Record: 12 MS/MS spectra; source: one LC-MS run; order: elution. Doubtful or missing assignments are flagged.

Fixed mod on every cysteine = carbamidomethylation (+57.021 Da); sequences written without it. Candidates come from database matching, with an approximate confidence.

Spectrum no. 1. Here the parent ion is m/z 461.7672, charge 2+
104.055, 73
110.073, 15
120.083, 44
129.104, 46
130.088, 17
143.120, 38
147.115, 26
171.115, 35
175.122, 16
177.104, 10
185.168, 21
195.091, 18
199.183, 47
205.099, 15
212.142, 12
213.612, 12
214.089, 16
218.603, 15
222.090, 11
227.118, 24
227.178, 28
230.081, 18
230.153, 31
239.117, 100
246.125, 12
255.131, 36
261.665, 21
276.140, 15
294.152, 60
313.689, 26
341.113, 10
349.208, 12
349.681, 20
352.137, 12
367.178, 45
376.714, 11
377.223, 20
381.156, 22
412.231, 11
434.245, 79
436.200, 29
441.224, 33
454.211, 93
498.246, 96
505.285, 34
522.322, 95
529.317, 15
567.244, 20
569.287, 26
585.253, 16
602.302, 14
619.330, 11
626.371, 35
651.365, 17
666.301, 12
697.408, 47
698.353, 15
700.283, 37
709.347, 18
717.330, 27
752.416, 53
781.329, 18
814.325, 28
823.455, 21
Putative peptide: VATEPHLR (99%)
Elemental formula: C40H67N13O12; Monoisotopic mass: 921.5032 Da; Explained intensity: 17%
Fragment annotation: y1 = 175.12 | y4 = 522.32 | y4++ = 261.67 | y5 = 651.37 | y6 = 752.42 | y6++ = 376.71 | y7 = 823.46 | y7++ = 412.23 | b2 = 171.12 | a2 = 143.12 | imm(H) = 110.07

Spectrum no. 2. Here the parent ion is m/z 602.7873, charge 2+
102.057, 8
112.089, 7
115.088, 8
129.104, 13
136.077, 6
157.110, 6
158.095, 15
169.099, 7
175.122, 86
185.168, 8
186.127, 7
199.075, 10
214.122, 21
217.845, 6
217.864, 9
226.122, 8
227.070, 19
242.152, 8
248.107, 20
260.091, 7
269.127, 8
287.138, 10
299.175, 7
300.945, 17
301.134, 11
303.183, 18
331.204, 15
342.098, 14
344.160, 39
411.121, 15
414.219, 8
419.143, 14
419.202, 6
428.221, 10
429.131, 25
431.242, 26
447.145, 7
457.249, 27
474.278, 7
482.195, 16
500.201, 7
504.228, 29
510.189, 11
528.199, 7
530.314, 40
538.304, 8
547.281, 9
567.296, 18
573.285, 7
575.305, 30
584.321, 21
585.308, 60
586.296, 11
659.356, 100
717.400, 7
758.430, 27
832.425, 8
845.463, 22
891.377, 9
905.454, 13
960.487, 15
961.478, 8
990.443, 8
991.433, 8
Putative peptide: EDDSVEVQQR (99%)
Elemental formula: C47H77N15O22; Monoisotopic mass: 1203.5368 Da; Explained intensity: 43%
Fragment annotation: y1 = 175.12 | y2 = 303.18 | y3 = 431.24 | y4 = 530.31 | y5 = 659.36 | y6 = 758.43 | y7 = 845.46 | y8 = 960.49 | b4 = 447.15 | y1-H2O = 157.11 | y1-NH3 = 158.10 | y3-NH3 = 414.22 | b2-H2O = 227.07 | b3-H2O = 342.10 | b4-H2O = 429.13 | b5-H2O = 528.20 | a1 = 102.06 | imm(R-NH3) = 112.09

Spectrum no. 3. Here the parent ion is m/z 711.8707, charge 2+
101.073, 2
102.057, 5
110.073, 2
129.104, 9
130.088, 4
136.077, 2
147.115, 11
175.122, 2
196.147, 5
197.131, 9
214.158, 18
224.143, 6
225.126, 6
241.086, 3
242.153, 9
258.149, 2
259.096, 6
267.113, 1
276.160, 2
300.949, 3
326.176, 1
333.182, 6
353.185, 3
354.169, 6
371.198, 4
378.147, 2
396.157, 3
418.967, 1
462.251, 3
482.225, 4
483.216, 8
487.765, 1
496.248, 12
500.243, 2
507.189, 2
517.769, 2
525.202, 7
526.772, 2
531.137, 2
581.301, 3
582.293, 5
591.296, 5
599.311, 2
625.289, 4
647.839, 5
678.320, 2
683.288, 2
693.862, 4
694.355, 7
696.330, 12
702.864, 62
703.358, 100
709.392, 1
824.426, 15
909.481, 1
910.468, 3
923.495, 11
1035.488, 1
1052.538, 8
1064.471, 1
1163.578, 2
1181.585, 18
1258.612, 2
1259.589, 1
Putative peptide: QLEEVKAEYGEK (99%)
Elemental formula: C62H99N15O23; Monoisotopic mass: 1421.7038 Da; Explained intensity: 87%
Fragment annotation: y1 = 147.12 | y2 = 276.16 | y3 = 333.18 | y4 = 496.25 | y5 = 625.29 | y6 = 696.33 | y7 = 824.43 | y8 = 923.50 | y8++ = 462.25 | y9 = 1052.54 | y9++ = 526.77 | y10 = 1181.59 | y10++ = 591.30 | y11++ = 647.84 | b2 = 242.15 | b3 = 371.20 | b4 = 500.24 | b5 = 599.31 | y1-H2O = 129.10 | y1-NH3 = 130.09 | y2-H2O = 258.15 | y6-H2O = 678.32 | y9-H2O++ = 517.77 | y10-H2O = 1163.58 | y10-H2O++ = 582.29 | b2-H2O = 224.14 | b2-NH3 = 225.13 | b3-H2O = 353.19 | b3-NH3 = 354.17 | b4-NH3 = 483.22 | b5-H2O = 581.30 | b6-H2O = 709.39 | b8-H2O = 909.48 | b8-NH3 = 910.47 | b11-H2O = 1258.61 | b11-NH3 = 1259.59 | a1 = 101.07 | a2 = 214.16 | precursor-H2O++ = 702.86 | precursor-NH3++ = 703.36 | internal EE-H2O = 241.09 | internal EE = 259.10 | imm(E) = 102.06 | imm(Y) = 136.08

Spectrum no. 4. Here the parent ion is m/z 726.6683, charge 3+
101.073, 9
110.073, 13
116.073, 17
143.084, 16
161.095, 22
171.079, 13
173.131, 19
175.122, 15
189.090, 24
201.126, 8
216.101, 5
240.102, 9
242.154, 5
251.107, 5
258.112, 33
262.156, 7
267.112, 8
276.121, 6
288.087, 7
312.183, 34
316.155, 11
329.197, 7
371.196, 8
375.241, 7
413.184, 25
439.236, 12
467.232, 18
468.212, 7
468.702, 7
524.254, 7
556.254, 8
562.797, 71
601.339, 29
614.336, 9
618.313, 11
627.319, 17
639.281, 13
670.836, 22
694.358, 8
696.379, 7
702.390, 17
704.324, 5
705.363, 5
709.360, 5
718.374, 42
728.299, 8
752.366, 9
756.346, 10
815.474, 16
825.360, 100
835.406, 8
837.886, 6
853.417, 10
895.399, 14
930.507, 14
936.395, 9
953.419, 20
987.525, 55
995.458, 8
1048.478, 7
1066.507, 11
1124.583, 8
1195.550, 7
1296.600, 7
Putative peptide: STSIDYSQTEIQPGDEDHR (99%)
Elemental formula: C89H136N26O38; Monoisotopic mass: 2176.9509 Da; Explained intensity: 49%
Fragment annotation: y1 = 175.12 | y2 = 312.18 | y4 = 556.25 | y6 = 728.30 | y7 = 825.36 | y7++ = 413.18 | y8 = 953.42 | y9 = 1066.51 | y10 = 1195.55 | y11 = 1296.60 | y13++ = 756.35 | y14++ = 837.89 | y15++ = 895.40 | y17++ = 995.46 | b2 = 189.09 | b3 = 276.12 | y8-NH3 = 936.40 | y8-H2O++ = 468.21 | y8-NH3++ = 468.70 | y12-NH3++ = 704.32 | b2-H2O = 171.08 | b3-H2O = 258.11 | b4-H2O = 371.20 | a2 = 161.10 | internal SI-CO = 173.13 | internal SI = 201.13 | internal SQ = 216.10 | internal IQ = 242.15 | internal YS = 251.11 | internal SID = 316.16 | imm(Q) = 101.07 | imm(H) = 110.07

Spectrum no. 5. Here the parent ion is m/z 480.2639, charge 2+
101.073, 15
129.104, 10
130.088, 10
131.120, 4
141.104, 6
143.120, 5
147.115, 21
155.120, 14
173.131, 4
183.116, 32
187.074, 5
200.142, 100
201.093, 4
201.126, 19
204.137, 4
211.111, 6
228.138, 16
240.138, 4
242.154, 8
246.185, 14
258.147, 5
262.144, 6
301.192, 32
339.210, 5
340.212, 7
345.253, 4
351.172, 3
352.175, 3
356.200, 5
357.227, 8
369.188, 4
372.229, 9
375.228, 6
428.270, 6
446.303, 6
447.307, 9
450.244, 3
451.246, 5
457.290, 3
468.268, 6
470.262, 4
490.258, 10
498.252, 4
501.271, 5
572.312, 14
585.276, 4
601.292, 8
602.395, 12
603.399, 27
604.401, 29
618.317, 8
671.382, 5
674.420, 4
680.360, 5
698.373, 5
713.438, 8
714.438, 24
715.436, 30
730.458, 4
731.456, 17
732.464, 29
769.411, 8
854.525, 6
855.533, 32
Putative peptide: EVLQDIDK (90%)
Elemental formula: C41H70N10O16; Monoisotopic mass: 958.4971 Da; Explained intensity: 18%
Fragment annotation: y1 = 147.12 | y2 = 262.14 | y3 = 375.23 | y4 = 490.26 | y5 = 618.32 | b4 = 470.26 | b6 = 698.37 | y1-H2O = 129.10 | y1-NH3 = 130.09 | y5-NH3 = 601.29 | b2-H2O = 211.11 | b6-H2O = 680.36 | a2 = 201.13 | imm(Q) = 101.07
Probably co-isolated: FAHAASLAVAEAPGK (3+), giving y2 = 204.14 | y3 = 301.19 | y4 = 372.23 | b5 = 498.25 | y5 = 501.27 | y6 = 572.31 | y7 = 671.38 | b8 = 769.41

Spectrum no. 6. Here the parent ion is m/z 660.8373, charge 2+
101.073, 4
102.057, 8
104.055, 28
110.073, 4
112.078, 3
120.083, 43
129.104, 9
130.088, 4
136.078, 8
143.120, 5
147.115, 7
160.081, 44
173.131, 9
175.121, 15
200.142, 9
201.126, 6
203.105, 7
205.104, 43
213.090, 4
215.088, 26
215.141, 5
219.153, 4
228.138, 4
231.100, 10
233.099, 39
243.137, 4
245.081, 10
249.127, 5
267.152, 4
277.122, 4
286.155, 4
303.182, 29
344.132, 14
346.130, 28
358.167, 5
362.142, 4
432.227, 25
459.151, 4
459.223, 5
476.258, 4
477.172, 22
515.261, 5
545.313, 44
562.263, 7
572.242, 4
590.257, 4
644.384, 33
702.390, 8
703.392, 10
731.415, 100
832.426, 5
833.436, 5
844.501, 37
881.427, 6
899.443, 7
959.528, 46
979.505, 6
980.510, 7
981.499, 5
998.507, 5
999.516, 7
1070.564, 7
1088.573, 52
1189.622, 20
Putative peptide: MTEDLSVLEQR (99%)
Elemental formula: C54H93N15O21S; Monoisotopic mass: 1319.6391 Da; Explained intensity: 74%
Fragment annotation: y1 = 175.12 | y2 = 303.18 | y3 = 432.23 | y4 = 545.31 | y5 = 644.38 | y6 = 731.42 | y7 = 844.50 | y8 = 959.53 | y9 = 1088.57 | y10 = 1189.62 | b2 = 233.10 | b3 = 362.14 | b4 = 477.17 | b5 = 590.26 | y2-NH3 = 286.16 | y9-H2O = 1070.56 | b2-H2O = 215.09 | b3-H2O = 344.13 | b5-H2O = 572.24 | a2 = 205.10 | a5 = 562.26 | internal LS-CO = 173.13 | internal LS = 201.13 | internal TE-CO = 203.11 | internal TE-H2O = 213.09 | internal LE-CO = 215.14 | internal TE = 231.10 | internal LE = 243.14 | internal ED = 245.08 | internal TED = 346.13 | internal EDL = 358.17 | imm(Q) = 101.07 | imm(E) = 102.06 | imm(M) = 104.06

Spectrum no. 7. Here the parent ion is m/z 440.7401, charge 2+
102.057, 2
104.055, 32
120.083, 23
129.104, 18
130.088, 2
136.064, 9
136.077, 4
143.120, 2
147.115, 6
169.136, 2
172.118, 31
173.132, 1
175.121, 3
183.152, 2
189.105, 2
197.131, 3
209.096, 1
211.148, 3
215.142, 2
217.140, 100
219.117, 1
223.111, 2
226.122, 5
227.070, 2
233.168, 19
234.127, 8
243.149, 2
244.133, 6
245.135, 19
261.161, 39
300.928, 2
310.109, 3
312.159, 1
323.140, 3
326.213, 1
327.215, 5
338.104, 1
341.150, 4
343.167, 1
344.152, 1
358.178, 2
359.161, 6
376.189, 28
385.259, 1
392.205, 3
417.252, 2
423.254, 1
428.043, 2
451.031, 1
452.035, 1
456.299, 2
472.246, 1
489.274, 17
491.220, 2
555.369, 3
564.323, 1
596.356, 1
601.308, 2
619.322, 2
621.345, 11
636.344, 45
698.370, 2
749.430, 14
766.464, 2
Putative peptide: MLFIDNK (99%)
Elemental formula: C40H65N9O11S; Monoisotopic mass: 879.4524 Da; Explained intensity: 69%
Fragment annotation: y1 = 147.12 | y2 = 261.16 | y3 = 376.19 | y4 = 489.27 | y5 = 636.34 | y6 = 749.43 | b2 = 245.14 | b3 = 392.21 | y1-H2O = 129.10 | y1-NH3 = 130.09 | y2-H2O = 243.15 | y2-NH3 = 244.13 | y3-H2O = 358.18 | y3-NH3 = 359.16 | y4-NH3 = 472.25 | y5-NH3 = 619.32 | a2 = 217.14 | internal IDN = 343.17 | imm(M) = 104.06 | imm(F) = 120.08

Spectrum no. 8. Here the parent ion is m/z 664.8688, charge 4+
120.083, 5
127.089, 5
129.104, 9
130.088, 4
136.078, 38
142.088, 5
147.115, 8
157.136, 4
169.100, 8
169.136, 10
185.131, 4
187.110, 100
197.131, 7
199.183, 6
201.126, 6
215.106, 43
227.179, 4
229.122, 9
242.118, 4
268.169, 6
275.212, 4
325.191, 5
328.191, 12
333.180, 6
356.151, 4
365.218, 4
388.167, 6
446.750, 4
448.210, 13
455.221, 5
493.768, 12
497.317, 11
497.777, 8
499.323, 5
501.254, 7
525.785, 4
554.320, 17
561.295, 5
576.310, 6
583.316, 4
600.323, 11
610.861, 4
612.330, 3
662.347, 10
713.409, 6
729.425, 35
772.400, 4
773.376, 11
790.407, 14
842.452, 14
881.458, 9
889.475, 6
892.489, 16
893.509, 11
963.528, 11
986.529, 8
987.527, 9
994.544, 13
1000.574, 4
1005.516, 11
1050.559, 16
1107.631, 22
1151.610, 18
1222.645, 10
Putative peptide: DVILNRPIADVDIATSAYPEEVKK (90%)
Elemental formula: C118H194N30O39; Monoisotopic mass: 2655.4119 Da; Explained intensity: 61%
Fragment annotation: y1 = 147.12 | y2 = 275.21 | y6 = 729.43 | y6++ = 365.22 | y7 = 892.49 | y7++ = 446.75 | y8 = 963.53 | y9 = 1050.56 | y9++ = 525.79 | y10 = 1151.61 | y10++ = 576.31 | y11 = 1222.65 | b2 = 215.11 | b3 = 328.19 | b10 = 1107.63 | b10++ = 554.32 | y1-H2O = 129.10 | y1-NH3 = 130.09 | a2 = 187.11 | internal IA-CO = 157.14 | internal IA = 185.13 | internal IL-CO = 199.18 | internal DI-CO = 201.13 | internal IL = 227.18 | internal DI = 229.12 | internal PEE = 356.15 | internal PEEV = 455.22 | internal PEEVK = 583.32 | imm(Y) = 136.08
Probably co-isolated: SYHLVIEYPVQTINGEK (3+), giving y3 = 333.18 | b3 = 388.17 | b4 = 501.25 | b5 = 600.32 | b6 = 713.41 | b7 = 842.45 | b8 = 1005.52

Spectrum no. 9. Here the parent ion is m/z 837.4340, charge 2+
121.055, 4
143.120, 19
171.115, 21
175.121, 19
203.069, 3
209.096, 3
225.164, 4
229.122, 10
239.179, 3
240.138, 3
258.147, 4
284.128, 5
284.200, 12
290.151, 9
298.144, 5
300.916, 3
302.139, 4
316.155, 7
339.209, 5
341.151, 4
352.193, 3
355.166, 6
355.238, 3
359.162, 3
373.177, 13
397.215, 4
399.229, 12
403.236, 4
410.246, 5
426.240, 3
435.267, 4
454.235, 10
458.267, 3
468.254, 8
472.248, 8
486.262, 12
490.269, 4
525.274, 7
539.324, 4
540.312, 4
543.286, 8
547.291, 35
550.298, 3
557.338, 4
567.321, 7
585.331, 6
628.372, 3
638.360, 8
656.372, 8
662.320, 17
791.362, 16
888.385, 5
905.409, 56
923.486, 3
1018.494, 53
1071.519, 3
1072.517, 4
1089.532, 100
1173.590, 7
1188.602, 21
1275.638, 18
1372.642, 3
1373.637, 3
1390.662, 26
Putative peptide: GLIDSVALNEDGSIDR (99%)
Elemental formula: C69H116N20O28; Monoisotopic mass: 1672.8268 Da; Explained intensity: 84%
Fragment annotation: y1 = 175.12 | y2 = 290.15 | y3 = 403.24 | y4 = 490.27 | y5 = 547.29 | y6 = 662.32 | y7 = 791.36 | y8 = 905.41 | y9 = 1018.49 | y10 = 1089.53 | y11 = 1188.60 | y12 = 1275.64 | y13 = 1390.66 | b2 = 171.12 | b3 = 284.20 | b4 = 399.23 | b5 = 486.26 | b6 = 585.33 | b7 = 656.37 | y8-NH3 = 888.39 | y10-H2O = 1071.52 | y13-H2O = 1372.64 | y13-NH3 = 1373.64 | b5-H2O = 468.25 | b6-H2O = 567.32 | b7-H2O = 638.36 | a2 = 143.12 | a5 = 458.27 | a6 = 557.34 | a7 = 628.37 | internal DS = 203.07 | internal ID = 229.12 | internal SVA-H2O = 240.14 | internal SVA = 258.15 | internal DSV-H2O = 284.13 | internal IDS-H2O = 298.14 | internal DSV = 302.14 | internal IDS = 316.16 | internal DSVA = 373.18 | y10-H2O isotope = 1072.52

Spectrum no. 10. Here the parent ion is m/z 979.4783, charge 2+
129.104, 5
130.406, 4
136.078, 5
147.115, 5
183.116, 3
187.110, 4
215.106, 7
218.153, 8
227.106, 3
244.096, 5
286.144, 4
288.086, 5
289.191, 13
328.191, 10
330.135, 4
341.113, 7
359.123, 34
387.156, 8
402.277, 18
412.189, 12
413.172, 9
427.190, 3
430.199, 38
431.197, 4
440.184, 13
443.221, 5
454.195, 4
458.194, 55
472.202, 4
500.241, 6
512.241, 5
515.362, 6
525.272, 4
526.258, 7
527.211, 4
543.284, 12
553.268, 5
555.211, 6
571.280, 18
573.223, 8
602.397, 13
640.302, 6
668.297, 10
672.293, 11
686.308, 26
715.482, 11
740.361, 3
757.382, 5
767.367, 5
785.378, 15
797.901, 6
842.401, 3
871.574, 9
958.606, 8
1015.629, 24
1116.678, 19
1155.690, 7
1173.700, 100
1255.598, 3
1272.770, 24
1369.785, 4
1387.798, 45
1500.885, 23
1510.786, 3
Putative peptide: AEYPELAQQFVDSFEGK (60%); alternatively anything else (40%)
Fragment annotation: y1 = 147.12 | y11 = 1255.60 | y14++ = 797.90 | y2-NH3 = 187.11 | y13-H2O++ = 740.36 | imm(Y) = 136.08

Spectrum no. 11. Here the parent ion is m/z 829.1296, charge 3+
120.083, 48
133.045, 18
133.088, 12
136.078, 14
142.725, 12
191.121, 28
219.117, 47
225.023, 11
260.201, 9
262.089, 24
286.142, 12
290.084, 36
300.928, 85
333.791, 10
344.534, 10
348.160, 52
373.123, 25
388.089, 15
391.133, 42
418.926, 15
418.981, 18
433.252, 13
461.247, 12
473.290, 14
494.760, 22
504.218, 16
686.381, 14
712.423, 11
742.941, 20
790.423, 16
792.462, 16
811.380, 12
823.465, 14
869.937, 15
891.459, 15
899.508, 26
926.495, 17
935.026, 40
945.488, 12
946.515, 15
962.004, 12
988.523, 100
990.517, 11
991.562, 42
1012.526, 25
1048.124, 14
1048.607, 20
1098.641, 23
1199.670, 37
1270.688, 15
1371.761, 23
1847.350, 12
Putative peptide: CETLLADVVLTAPDDLRETLLK (90%)
Elemental formula: C108H185N27O37S; Monoisotopic mass: 2484.3145 Da; Explained intensity: 39%
Fragment annotation: y2 = 260.20 | y10 = 1199.67 | y11 = 1270.69 | y12 = 1371.76 | y12++ = 686.38 | y13++ = 742.94 | y14++ = 792.46 | y16++ = 899.51 | y17++ = 935.03 | y18++ = 991.56 | y19++ = 1048.12 | y20++ = 1098.64 | b2 = 290.08 | b3 = 391.13 | b4 = 504.22 | y17-NH3++ = 926.50 | b3-H2O = 373.12 | a1 = 133.05 | a2 = 262.09 | internal ADV = 286.14

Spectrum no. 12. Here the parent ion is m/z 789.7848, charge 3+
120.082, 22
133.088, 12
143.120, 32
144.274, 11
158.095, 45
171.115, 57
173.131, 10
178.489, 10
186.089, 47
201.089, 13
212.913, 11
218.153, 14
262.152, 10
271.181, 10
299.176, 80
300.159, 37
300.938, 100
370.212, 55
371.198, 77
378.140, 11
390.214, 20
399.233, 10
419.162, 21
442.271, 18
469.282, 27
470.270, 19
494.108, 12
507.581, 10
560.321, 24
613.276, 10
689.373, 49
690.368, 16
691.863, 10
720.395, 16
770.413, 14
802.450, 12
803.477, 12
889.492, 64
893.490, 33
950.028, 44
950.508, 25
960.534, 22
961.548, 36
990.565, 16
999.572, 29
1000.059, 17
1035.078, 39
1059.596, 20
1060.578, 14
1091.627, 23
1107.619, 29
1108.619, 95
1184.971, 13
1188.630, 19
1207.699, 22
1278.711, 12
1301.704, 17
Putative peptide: NALAVIVFTHLEGLSIEAVQSR (99%)
Elemental formula: C106H175N29O32; Monoisotopic mass: 2366.2958 Da; Explained intensity: 49%
Fragment annotation: y2 = 262.15 | y3 = 390.21 | y5 = 560.32 | y6 = 689.37 | y7 = 802.45 | y8 = 889.49 | y10 = 1059.60 | y11 = 1188.63 | y12 = 1301.70 | y14++ = 770.41 | y16++ = 893.49 | y17++ = 950.03 | y18++ = 999.57 | y19++ = 1035.08 | y20++ = 1091.63 | b2 = 186.09 | b3 = 299.18 | b4 = 370.21 | b5 = 469.28 | y18-H2O++ = 990.57 | a2 = 158.10 | a3 = 271.18 | internal LEG = 300.16 | imm(F) = 120.08

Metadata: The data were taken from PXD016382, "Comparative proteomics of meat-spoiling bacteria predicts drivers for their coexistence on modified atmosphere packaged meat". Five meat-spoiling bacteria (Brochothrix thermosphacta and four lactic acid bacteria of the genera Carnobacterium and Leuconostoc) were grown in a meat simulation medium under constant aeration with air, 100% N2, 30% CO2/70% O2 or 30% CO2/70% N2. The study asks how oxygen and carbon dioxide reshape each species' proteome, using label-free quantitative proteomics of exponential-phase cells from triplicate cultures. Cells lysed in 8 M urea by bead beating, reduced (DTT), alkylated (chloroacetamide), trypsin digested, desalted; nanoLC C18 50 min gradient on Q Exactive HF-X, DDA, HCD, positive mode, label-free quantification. Recorded for this sample: material: bacterial cells; medium: meat simulation medium; time: exponential growth phase. Digestion enzyme: trypsin. Recorded with HCD fragmentation (instrument: Q Exactive HF-X).